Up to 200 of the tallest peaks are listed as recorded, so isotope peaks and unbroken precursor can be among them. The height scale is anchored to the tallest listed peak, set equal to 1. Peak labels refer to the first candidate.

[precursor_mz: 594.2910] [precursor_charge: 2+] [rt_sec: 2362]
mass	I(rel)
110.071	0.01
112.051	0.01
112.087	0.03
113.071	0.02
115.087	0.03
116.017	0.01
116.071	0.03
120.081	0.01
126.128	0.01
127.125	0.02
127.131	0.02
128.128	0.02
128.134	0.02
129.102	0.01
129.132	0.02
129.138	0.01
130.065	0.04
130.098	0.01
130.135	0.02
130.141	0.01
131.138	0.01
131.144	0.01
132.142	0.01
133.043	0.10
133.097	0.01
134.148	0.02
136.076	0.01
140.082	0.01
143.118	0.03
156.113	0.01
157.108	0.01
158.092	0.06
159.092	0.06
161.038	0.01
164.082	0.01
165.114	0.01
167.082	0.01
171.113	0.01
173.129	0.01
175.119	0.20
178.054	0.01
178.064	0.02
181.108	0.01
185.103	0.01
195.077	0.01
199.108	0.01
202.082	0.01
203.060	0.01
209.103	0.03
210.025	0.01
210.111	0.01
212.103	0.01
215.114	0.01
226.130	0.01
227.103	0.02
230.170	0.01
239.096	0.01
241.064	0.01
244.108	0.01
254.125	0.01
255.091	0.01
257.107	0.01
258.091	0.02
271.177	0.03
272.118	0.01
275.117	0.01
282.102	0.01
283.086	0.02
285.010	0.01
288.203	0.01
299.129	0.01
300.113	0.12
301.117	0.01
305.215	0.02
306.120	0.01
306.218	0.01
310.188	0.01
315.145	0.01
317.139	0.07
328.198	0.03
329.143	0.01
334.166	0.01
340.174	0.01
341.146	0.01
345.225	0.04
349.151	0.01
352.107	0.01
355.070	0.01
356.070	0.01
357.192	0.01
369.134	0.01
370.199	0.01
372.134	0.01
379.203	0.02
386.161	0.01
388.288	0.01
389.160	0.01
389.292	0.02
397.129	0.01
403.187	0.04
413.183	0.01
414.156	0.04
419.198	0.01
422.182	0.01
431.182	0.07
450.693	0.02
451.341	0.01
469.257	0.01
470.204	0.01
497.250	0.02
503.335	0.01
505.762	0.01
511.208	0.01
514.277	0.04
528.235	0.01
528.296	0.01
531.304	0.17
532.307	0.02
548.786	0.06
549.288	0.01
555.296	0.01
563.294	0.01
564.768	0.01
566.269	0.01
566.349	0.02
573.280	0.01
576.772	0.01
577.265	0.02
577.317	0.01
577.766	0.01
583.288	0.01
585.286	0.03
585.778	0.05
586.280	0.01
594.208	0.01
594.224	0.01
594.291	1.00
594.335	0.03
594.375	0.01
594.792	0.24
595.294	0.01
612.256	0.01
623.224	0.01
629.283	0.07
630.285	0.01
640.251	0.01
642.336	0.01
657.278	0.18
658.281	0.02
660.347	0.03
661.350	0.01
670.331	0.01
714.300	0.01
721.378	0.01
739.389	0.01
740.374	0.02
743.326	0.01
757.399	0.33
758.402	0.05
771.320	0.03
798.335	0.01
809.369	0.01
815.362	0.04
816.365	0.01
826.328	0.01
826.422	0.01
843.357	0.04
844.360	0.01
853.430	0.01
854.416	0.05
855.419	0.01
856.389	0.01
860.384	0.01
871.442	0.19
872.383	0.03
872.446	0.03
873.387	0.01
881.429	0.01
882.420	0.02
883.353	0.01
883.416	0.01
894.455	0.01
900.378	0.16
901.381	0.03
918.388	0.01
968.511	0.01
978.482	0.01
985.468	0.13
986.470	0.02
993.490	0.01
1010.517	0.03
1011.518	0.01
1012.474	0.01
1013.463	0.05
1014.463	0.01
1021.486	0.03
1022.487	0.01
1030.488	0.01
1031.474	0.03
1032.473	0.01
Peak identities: 175.119 (y1 +R) | 288.203 (y2 +L) | 345.225 (y3 +G) | 531.304 (y4 +W) | 660.347 (y5 +E) | 757.399 (y6 +P) | 379.203 (y6 2+) | 871.442 (y7 +N) | 514.277 (y8 2+ +R) | 317.139 (b2 +C[Carbamidomethyl]R) | 431.182 (b3 +N) | 528.235 (b4 +P) | 657.278 (b5 +E) | 329.143 (b5 2+) | 843.357 (b6 +W) | 422.182 (b6 2+) | 900.378 (b7 +G) | 450.693 (b7 2+) | 1013.463 (b8 +L) | 157.108 (y1-H2O) | 158.092 (y1-NH3) | 271.177 (y2-NH3) | 328.198 (y3-NH3) | 642.336 (y5-H2O) | 739.389 (y6-H2O) | 740.374 (y6-NH3) | 370.199 (y6-H2O 2+) | 853.430 (y7-H2O) | 854.416 (y7-NH3) | 1010.517 (y8-NH3) | 505.762 (y8-NH3 2+) | 299.129 (b2-H2O) | 300.113 (b2-NH3) | 414.156 (b3-NH3) | 511.208 (b4-NH3) | 640.251 (b5-NH3) | 826.328 (b6-NH3) | 883.353 (b7-NH3) | 403.187 (a3) | 629.283 (a5) | 815.362 (a6) | 872.383 (a7) | 985.468 (a8) | 585.286 (precursor-H2O 2+) | 585.778 (precursor-NH3 2+) | 594.291 (precursor 2+) | 143.118 (int(GL-CO)) | 171.113 (int(GL)) | 199.108 (int(PE-CO)) | 212.103 (int(NP)) | 227.103 (int(PE)) | 244.108 (int(WG)) | 341.146 (int(NPE)) | 357.192 (int(WGL)) | 413.183 (int(PEW)) | 470.204 (int(PEWG)) | 497.250 (int(RNPE)) | 583.288 (int(PEWGL)) | 112.087 (R-NH3 immonium) | 133.043 (C(cam) immonium) | 159.092 (W immonium) | 126.128 (tag reporter) | 127.125 (tag reporter) | 127.131 (tag reporter) | 128.128 (tag reporter) | 128.134 (tag reporter) | 129.132 (tag reporter) | 129.138 (tag reporter) | 130.135 (tag reporter) | 130.141 (tag reporter) | 131.138 (tag reporter) | 131.144 (tag reporter) | 132.142 (tag reporter) | 134.148 (tag reporter) | 301.117 (b2-NH3 13C) | 532.307 (y4 13C) | 586.280 (precursor-NH3 2+ 13C) | 594.792 (precursor 2+ 13C) | 595.294 (precursor 2+ 13C2) | 630.285 (a5 13C) | 658.281 (b5 13C) | 661.350 (y5 13C) | 758.402 (y6 13C) | 816.365 (a6 13C) | 844.360 (b6 13C) | 855.419 (y7-NH3 13C) | 872.446 (y7 13C) | 873.387 (a7 13C) | 901.381 (b7 13C) | 986.470 (a8 13C) | 1011.518 (y8-NH3 13C) | 1014.463 (b8 13C)
Rank 1: C[Carbamidomethyl]RNPEWGLR 99%
Elemental formula: C50H78N18O14S; Precursor error: +0.7 ppm; Matched intensity: 81%; Backbone bonds with an ion: 8 of 8; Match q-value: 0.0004; Organism: Mus musculus; Neutral mass: 1186.567 Da; Stretches of unproven order: none

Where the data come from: The study's record names Acyrthosiphon pisum and Mus musculus. Experimental condition: material: tissue membrane protein fraction (pooled TMT mix of six tissues); tmt channels: kidney, heart, brain, liver, brown adipose tissue, white adipose tissue (2 replicates each), tissue mixture; extract: SDC-ACE enriched de-palmitoylated peptides; method: TMTpro labelling, high pH RP fractionation, Orbitrap Exploris 480, HCD; fraction: high pH fraction 05. Protein cleavage by trypsin. Peptides were fragmented with HCD.